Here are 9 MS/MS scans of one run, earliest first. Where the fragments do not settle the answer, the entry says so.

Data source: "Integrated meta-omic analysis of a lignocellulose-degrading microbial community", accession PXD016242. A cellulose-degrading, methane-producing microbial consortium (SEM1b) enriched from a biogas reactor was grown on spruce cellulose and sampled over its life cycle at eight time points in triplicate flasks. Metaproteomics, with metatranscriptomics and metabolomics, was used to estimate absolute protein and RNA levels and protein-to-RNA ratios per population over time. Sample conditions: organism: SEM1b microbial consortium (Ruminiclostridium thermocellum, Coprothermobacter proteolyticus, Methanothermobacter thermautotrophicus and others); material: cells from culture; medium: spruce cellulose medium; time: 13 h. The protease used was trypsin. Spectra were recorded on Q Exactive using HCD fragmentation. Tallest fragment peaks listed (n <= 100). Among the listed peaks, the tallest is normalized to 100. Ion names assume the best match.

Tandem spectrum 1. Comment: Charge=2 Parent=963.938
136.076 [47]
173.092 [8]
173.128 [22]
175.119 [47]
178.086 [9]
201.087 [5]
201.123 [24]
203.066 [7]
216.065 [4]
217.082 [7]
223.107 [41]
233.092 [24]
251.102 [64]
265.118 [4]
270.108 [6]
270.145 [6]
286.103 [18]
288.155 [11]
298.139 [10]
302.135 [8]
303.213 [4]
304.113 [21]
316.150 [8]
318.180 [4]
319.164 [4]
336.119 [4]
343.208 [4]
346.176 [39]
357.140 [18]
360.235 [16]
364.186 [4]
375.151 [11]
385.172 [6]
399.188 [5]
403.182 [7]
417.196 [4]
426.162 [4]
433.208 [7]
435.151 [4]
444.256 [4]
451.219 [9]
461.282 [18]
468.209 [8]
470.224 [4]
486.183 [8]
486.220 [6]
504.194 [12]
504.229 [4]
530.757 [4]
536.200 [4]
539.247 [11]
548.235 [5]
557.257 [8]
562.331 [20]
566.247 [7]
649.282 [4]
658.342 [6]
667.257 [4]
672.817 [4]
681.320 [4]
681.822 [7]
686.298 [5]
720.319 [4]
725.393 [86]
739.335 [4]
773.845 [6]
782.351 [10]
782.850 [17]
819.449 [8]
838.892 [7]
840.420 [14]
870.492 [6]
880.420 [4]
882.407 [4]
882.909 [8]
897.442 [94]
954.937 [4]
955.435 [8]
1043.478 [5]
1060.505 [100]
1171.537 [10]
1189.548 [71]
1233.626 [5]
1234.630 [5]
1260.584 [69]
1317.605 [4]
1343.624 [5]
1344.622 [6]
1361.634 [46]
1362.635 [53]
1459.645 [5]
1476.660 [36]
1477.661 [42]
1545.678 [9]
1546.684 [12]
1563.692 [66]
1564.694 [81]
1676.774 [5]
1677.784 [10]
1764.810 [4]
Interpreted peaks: none
Top hit: none found

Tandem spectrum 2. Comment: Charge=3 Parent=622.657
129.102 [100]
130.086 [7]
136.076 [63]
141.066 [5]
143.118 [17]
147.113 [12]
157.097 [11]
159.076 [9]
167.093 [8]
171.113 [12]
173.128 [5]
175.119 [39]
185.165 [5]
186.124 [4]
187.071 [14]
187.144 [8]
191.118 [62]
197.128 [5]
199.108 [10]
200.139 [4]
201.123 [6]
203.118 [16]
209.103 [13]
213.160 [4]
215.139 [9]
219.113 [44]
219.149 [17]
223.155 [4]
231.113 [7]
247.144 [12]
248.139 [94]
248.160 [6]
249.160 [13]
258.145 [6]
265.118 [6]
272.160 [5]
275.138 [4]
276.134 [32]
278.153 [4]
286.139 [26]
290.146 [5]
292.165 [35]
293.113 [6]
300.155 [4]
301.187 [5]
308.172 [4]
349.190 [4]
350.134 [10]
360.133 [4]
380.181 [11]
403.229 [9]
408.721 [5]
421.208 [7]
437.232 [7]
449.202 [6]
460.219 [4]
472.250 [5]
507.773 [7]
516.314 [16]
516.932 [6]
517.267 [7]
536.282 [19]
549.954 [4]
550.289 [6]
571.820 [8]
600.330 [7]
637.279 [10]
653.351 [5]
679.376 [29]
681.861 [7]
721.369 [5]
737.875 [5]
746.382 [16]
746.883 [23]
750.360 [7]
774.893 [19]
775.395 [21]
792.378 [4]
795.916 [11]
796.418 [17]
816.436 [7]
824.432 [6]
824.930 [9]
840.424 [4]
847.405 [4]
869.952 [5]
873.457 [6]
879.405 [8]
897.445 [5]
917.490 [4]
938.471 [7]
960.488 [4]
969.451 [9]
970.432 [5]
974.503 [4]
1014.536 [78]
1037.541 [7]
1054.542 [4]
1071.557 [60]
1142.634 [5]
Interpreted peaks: 136.08 imm. Y | 175.12 y(1) | 191.12 a(2) | 219.11 b(2) | 286.14 VGE internal | 290.15 y(2) | 350.13 GEY internal | 403.23 y(3) | 421.21 EYK internal | 437.23 y(6)++ | 449.20 VGEY internal | 516.31 y(4) | 516.93 y(12)+++ | 517.27 y(12)+++ iso1 | 536.28 y(8)++ | 549.95 y(13)+++ | 550.29 y(13)+++ iso1 | 600.33 y(9)++ | 679.38 y(5) | 681.86 y(10)++ | 737.88 y(11)-NH3++ | 746.38 y(11)++ | 746.88 y(11)++ iso1 | 774.89 y(12)++ | 775.40 y(12)++ iso1 | 824.43 y(13)++ | 824.93 y(13)++ iso1 | 873.46 y(6) | 974.50 y(7) | 1071.56 y(8)
Top hit: AFVGEYKPTH(+57.02)YLLDR
Certainty: tentative, 60%
Competing matches: AFVGEYK(+57.02)PTHYLLDR [doubtful, 5%]
The doubt is over which residue is modified.

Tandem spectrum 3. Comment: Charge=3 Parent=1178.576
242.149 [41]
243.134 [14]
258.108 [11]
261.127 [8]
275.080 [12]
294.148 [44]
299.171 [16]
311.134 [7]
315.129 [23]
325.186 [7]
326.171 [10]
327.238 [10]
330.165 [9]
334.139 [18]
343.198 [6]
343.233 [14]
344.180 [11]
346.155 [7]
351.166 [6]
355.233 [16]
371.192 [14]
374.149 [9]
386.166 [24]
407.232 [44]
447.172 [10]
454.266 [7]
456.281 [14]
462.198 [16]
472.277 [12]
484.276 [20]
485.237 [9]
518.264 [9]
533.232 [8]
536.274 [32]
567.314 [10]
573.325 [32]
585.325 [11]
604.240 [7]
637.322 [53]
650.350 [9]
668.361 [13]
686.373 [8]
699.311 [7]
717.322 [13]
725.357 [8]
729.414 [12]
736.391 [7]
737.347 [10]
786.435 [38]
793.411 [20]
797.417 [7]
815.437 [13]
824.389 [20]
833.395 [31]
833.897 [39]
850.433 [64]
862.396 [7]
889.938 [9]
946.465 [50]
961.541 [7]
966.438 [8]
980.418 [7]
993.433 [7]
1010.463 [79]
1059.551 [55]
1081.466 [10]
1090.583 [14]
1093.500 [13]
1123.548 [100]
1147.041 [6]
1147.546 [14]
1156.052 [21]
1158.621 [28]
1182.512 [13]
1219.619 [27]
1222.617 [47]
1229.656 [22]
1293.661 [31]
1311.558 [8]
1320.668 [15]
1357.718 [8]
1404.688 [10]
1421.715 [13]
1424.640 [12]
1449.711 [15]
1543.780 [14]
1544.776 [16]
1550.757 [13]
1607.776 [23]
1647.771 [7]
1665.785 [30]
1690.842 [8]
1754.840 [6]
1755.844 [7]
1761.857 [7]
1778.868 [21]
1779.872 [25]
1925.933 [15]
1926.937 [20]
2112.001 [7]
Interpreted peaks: 242.15 b(3) | 243.13 LE internal | 258.11 EQ internal | 261.13 LM(+15.99) internal | 275.08 C(+57.02)GG internal | 294.15 y(2) | 299.17 QAV internal | 315.13 GEQ internal | 326.17 LET-H2O internal | 327.24 a(4) | 330.17 TDL internal | 334.14 FGE internal | 343.23 y(3)-CH4SO | 344.18 LET internal | 355.23 b(4) | 374.15 C(+57.02)GGV internal | 386.17 GEQA internal | 407.23 y(3) | 447.17 TETD internal | 456.28 a(5) | 462.20 FGEQ internal | 472.28 y(4)-CH4SO | 484.28 b(5) | 518.26 y(4)-H2O | 536.27 y(4) | 567.31 b(6)-H2O | 573.33 y(5)-CH4SO | 585.33 b(6) | 637.32 y(5) | 668.36 b(7)-H2O | 686.37 b(7) | 725.36 b(13)++ | 729.41 y(7)-CH4SO | 736.39 y(6) | 786.44 y(8)-CH4SO | 793.41 y(7) | 824.39 b(15)-H2O++ | 833.40 b(15)++ | 833.90 b(15)++ iso1 | 850.43 y(8) | 889.94 b(16)++ | 946.47 y(9)-CH4SO | 961.54 b(9) | 993.43 y(9)-NH3 | 1010.46 y(9) | 1059.55 y(10)-CH4SO | 1090.58 b(10) | 1123.55 y(10) | 1147.04 b(21)-H2O++ | 1147.55 b(21)-NH3++ | 1156.05 b(21)++ | 1158.62 y(11)-CH4SO | 1219.62 b(11) | 1222.62 y(11) | 1229.66 y(12)-CH4SO | 1293.66 y(12) | 1320.67 b(12) | 1357.72 y(13)-CH4SO | 1404.69 y(13)-NH3 | 1421.72 y(13) | 1449.71 b(13) | 1543.78 y(15)-CH4SO | 1544.78 y(15)-CH4SO iso1 | 1550.76 b(14) | 1607.78 y(15) | 1647.77 b(15)-H2O | 1665.79 b(15) | 1690.84 y(16)-CH4SO | 1754.84 y(16) | 1755.84 y(16) iso1 | 1761.86 b(16)-NH3 | 1778.87 b(16) | 1779.87 b(16) iso1 | 1925.93 b(17) | 1926.94 b(17) iso1 | 2112.00 b(19)
Top hit: AGILETTFKEETETDLFGEQAVLC(+57.02)GGVTELM(+15.99)K with an M+1 precursor
Certainty: confident, 99%

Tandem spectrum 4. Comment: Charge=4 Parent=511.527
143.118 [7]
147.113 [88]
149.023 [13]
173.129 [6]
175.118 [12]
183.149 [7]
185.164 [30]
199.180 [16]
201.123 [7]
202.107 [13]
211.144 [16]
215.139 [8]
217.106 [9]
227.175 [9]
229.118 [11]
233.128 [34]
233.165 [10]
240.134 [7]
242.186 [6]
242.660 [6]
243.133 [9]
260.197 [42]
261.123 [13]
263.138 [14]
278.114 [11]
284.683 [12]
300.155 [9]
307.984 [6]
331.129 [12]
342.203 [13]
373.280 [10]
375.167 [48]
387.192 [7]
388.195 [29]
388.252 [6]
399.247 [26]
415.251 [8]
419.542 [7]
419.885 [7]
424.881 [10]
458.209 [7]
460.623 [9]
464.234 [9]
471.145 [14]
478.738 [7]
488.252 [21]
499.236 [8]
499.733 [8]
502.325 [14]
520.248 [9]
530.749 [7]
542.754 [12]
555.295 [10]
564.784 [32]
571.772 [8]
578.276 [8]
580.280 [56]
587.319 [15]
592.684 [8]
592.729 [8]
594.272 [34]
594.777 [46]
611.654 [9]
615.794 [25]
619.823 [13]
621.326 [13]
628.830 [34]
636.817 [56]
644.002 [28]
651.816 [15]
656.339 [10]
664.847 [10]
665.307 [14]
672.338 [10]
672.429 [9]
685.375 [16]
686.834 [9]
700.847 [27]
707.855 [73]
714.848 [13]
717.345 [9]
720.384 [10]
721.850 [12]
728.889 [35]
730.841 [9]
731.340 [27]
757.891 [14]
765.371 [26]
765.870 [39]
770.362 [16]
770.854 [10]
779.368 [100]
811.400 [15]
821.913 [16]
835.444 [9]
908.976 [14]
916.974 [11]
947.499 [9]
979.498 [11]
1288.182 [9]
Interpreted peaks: none
Top hit: no reliable match

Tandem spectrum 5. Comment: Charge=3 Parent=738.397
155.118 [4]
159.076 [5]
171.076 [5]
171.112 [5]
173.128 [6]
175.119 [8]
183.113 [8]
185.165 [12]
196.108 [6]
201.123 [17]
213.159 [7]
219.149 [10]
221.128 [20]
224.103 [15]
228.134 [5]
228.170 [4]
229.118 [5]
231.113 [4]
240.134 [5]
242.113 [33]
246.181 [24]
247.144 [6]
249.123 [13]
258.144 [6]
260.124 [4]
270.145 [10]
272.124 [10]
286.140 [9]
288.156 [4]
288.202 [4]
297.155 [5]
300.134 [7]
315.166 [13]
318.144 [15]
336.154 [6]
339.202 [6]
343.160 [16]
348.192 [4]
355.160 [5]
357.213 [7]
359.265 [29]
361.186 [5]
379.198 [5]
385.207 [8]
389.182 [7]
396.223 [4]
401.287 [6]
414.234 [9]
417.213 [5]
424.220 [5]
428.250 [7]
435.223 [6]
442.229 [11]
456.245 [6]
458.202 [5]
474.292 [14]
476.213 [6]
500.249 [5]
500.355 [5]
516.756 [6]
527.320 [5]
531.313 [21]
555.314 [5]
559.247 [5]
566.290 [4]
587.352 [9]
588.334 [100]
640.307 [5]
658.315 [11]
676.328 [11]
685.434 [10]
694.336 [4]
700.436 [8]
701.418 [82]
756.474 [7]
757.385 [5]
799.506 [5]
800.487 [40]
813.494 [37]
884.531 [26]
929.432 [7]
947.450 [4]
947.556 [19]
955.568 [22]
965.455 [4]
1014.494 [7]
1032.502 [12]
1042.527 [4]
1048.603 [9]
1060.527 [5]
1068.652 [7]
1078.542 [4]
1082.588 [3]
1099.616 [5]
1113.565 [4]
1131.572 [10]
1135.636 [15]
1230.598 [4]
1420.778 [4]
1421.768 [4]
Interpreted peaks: 159.08 b(2) | 171.11 GL internal | 173.13 TV-CO internal | 183.11 TV-H2O internal | 185.17 VI-CO internal | 201.12 TV internal | 213.16 VI internal | 219.15 FV-CO internal | 221.13 TF-CO internal | 228.13 IGG internal | 228.17 y(2)-H2O | 229.12 N(+0.98)L internal | 231.11 TF-H2O internal | 240.13 GLS-H2O internal | 242.11 b(3)-H2O | 246.18 y(2) | 247.14 FV internal | 249.12 TF internal | 258.14 GLS internal | 260.12 b(3) | 270.15 STV-H2O internal | 272.12 VDG internal | 286.14 DGL internal | 288.16 STV internal | 318.14 TFS-H2O internal | 336.15 TFS internal | 343.16 IGGN(+0.98) internal | 348.19 TFV internal | 359.27 y(3) | 385.21 VDGL internal | 389.18 b(4)-H2O | 435.22 FSTV internal | 474.29 y(4) | 476.21 b(5)-H2O | 531.31 y(5) | 588.33 y(6) | 676.33 b(7)-H2O | 694.34 b(7) | 701.42 y(7) | 800.49 y(8) | 947.45 b(10)-H2O | 947.56 y(9) | 965.46 b(10) | 1048.60 y(10) | 1060.53 b(11)-H2O | 1078.54 b(11) | 1135.64 y(11) | 1420.78 y(14)
Top hit: GTTFSTVVDGLSTFVIGGN(+0.98)LVK
Certainty: confident, 99%

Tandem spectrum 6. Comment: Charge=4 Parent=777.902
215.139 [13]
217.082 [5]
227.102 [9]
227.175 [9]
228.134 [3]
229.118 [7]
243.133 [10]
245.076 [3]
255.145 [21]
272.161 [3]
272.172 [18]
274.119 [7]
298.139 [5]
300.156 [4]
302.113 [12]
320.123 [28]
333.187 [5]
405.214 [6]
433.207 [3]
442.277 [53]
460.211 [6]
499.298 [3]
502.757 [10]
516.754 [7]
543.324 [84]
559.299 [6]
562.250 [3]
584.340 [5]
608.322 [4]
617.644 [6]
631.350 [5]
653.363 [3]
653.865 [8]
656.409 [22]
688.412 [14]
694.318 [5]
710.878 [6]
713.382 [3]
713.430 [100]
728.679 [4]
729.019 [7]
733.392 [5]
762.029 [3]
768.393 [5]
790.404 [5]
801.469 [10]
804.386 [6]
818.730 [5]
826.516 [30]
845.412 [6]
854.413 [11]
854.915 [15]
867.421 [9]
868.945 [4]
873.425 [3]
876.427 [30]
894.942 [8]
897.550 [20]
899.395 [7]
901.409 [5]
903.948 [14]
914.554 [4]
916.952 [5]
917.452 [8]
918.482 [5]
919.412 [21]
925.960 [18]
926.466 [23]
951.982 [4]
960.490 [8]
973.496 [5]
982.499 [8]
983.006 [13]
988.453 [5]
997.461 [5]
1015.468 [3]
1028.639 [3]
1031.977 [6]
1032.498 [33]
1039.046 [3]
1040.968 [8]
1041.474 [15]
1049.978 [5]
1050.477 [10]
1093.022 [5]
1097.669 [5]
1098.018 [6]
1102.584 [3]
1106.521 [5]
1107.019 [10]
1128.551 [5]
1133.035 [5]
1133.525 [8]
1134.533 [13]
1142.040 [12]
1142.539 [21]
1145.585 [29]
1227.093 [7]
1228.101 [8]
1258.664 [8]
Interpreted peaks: 215.14 LT internal | 227.18 IL internal | 229.12 DL internal | 243.13 LE internal | 255.15 y(2)-NH3 | 272.16 SLA internal | 272.17 y(2) | 302.11 b(3)-H2O | 320.12 b(3) | 405.21 a(4) | 433.21 b(4) | 442.28 y(4) | 460.21 b(8)++ | 516.75 b(9)++ | 543.32 y(5) | 562.25 b(5) | 656.41 y(6) | 713.43 y(7) | 790.40 y(15)++ | 804.39 b(7) | 826.52 y(8) | 867.42 y(17)-H2O++ | 876.43 y(17)++ | 897.55 y(9) | 899.40 b(16)++ | 901.41 b(8)-H2O | 916.95 y(18)-H2O++ | 917.45 y(18)-NH3++ | 919.41 b(8) | 925.96 y(18)++ | 926.47 y(18)++ iso1 | 973.50 y(19)-H2O++ | 982.50 y(19)++ | 983.01 y(19)++ iso1 | 997.46 b(18)-H2O++ | 1015.47 b(9)-NH3 | 1032.50 b(9) | 1039.05 y(20)++ | 1040.97 b(19)-H2O++ | 1041.47 b(19)-NH3++ | 1049.98 b(19)++ | 1050.48 b(19)++ iso1 | 1097.67 y(11) | 1098.02 b(20)-NH3++ | 1106.52 b(20)++ | 1107.02 b(20)++ iso1 | 1128.55 b(10)-NH3 | 1133.04 b(21)-H2O++ | 1133.53 b(21)-NH3++ | 1142.04 b(21)++ | 1142.54 b(21)++ iso1 | 1145.59 b(10) | 1227.09 b(23)++ | 1258.66 b(11)
Top hit: FGDLENKDILIVGDDDLTSLALGITGLPR plus a potassium ion in place of a proton (+37.956 Da), site not determined
Certainty: fairly confident, 90%

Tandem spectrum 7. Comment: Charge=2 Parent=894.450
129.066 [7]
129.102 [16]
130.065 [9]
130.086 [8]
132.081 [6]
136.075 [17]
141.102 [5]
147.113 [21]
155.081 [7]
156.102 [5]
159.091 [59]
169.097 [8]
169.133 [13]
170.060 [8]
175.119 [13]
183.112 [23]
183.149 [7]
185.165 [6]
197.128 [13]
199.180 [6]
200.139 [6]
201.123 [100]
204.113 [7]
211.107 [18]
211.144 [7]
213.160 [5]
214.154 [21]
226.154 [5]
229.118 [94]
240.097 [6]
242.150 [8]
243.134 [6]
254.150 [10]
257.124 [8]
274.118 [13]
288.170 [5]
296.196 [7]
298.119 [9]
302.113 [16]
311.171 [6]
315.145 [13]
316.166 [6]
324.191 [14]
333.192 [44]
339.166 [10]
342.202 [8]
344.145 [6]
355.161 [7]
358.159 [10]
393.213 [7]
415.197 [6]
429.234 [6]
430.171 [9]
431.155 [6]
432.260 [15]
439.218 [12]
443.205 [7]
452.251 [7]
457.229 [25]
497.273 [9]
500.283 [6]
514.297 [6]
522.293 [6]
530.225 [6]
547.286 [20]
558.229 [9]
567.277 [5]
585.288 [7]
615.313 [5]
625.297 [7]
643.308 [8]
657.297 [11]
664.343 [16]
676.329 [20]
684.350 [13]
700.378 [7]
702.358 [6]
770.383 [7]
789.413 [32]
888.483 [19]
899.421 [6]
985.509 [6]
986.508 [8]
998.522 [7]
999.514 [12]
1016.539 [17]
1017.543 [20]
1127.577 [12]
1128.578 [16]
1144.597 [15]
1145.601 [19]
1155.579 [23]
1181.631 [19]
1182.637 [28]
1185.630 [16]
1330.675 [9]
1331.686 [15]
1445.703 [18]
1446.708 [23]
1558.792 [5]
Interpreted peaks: 129.10 y(1)-H2O | 130.09 y(1)-NH3 | 147.11 y(1) | 159.09 imm. W | 185.17 VI-CO internal | 201.12 a(2) | 211.11 b(2)-H2O | 213.16 VI internal | 229.12 b(2) | 243.13 LE internal | 257.12 QQ internal | 274.12 DW-CO internal | 302.11 DW internal | 315.15 WQ internal | 316.17 y(2)-NH3 | 324.19 b(3)-H2O | 333.19 y(2) | 342.20 b(3) | 344.15 EDV internal | 358.16 LED internal | 415.20 IDW internal | 429.23 a(4) | 430.17 DWQ internal | 432.26 y(3) | 439.22 b(4)-H2O | 443.21 WQQ internal | 457.23 b(4) | 530.23 EDVW internal | 547.29 y(4) | 558.23 DWQQ internal | 615.31 a(5) | 625.30 b(5)-H2O | 643.31 b(5) | 676.33 y(5) | 789.41 y(6) | 888.48 y(7) | 899.42 b(7) | 998.52 y(8)-H2O | 999.51 y(8)-NH3 | 1016.54 y(8) | 1017.54 y(8) iso1 | 1127.58 y(9)-NH3 | 1128.58 y(9)-NH3 iso1 | 1144.60 y(9) | 1145.60 y(9) iso1 | 1330.68 y(10) | 1331.69 y(10) iso1 | 1445.70 y(11) | 1446.71 y(11) iso1 | 1558.79 y(12)
Top hit: EVIDWQQVLEDVWK with an M+1 precursor
Certainty: fairly confident, 90%

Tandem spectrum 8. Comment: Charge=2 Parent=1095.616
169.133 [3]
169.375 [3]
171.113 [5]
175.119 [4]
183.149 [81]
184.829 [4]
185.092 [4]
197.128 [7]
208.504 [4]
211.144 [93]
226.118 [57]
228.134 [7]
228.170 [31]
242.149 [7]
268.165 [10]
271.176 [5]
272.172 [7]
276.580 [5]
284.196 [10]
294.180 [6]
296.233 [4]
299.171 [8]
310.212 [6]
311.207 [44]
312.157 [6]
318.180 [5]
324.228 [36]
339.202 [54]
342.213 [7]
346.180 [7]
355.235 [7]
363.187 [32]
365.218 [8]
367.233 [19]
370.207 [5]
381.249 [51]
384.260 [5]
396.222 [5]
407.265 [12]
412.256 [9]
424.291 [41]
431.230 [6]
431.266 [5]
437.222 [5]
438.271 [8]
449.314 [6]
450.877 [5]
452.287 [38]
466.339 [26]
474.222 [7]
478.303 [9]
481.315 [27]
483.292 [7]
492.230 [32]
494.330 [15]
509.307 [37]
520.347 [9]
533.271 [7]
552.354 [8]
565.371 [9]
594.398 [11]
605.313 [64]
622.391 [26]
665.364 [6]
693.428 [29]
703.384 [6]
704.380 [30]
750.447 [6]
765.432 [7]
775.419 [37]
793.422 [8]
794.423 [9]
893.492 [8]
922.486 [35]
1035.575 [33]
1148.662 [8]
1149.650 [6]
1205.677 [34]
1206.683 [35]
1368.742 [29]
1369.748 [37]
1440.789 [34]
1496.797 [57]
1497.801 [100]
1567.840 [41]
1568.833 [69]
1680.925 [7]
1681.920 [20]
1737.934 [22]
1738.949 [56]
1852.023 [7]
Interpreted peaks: 226.12 b(3) | 242.15 GLA internal | 284.20 LLG internal | 299.17 GLAG internal | 311.21 a(4) | 318.18 FAV internal | 324.23 PLL internal | 339.20 b(4) | 355.24 LGLA internal | 363.19 y(3) | 381.25 PLLG internal | 424.29 a(5) | 431.27 GLLF internal | 452.29 b(5) | 474.22 y(4)-H2O | 481.32 a(6) | 492.23 y(4) | 494.33 PLLGL internal | 509.31 b(6) | 565.37 PLLGLA internal | 594.40 a(7) | 605.31 y(5) | 622.39 b(7) | 693.43 b(8) | 704.38 y(6) | 750.45 b(9) | 775.42 y(7) | 922.49 y(8) | 1035.58 y(9) | 1148.66 y(10) | 1205.68 y(11) | 1206.68 y(11) iso1 | 1368.74 y(12) | 1369.75 y(12) iso1 | 1496.80 y(14) | 1497.80 y(14) iso1 | 1567.84 y(15) | 1568.83 y(15) iso1 | 1680.93 y(16) | 1681.92 y(16) iso1 | 1737.93 y(17) | 1738.95 y(17) iso1
Top hit: GAPLLGLAGAYGLLFAVLESEK with an M+1 precursor
Certainty: confident, 99%

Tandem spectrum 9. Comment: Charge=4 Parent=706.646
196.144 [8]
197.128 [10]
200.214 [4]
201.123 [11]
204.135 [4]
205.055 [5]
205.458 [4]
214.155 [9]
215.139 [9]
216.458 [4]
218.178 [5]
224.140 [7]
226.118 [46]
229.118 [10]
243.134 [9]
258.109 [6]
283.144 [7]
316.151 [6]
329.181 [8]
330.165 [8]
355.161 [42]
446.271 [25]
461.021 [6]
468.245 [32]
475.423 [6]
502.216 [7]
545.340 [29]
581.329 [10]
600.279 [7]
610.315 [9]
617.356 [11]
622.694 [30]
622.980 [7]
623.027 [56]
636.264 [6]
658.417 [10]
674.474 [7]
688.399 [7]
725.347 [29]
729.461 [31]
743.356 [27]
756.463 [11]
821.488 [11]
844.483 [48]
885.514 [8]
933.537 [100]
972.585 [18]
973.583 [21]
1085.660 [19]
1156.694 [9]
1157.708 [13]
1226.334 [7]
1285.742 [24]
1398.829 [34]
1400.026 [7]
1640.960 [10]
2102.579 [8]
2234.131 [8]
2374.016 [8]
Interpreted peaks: 197.13 LT-H2O internal | 201.12 DL-CO internal | 214.16 a(2) | 215.14 LT internal | 224.14 b(2)-H2O | 226.12 PQ internal | 229.12 DL internal | 243.13 EI internal | 258.11 QE internal | 316.15 SDL internal | 330.17 DLT internal | 355.16 PQE internal | 446.27 y(4) | 468.25 PQEI internal | 545.34 y(5) | 581.33 PQEII internal | 610.32 b(6)-H2O | 622.69 y(17)+++ | 623.03 y(17)+++ iso1 | 658.42 y(6) | 725.35 b(7)-H2O | 729.46 y(7) | 743.36 b(7) | 756.46 y(14)++ | 844.48 y(8) | 933.54 y(17)++ | 972.59 y(9) | 973.58 y(9) iso1 | 1085.66 y(10) | 1156.69 y(11) | 1285.74 y(12) | 1398.83 y(13) | 1640.96 y(15)
Top hit: QIASDLDLTPQEIIEALKDALVSAIR with an M+1 precursor
Certainty: confident, 99%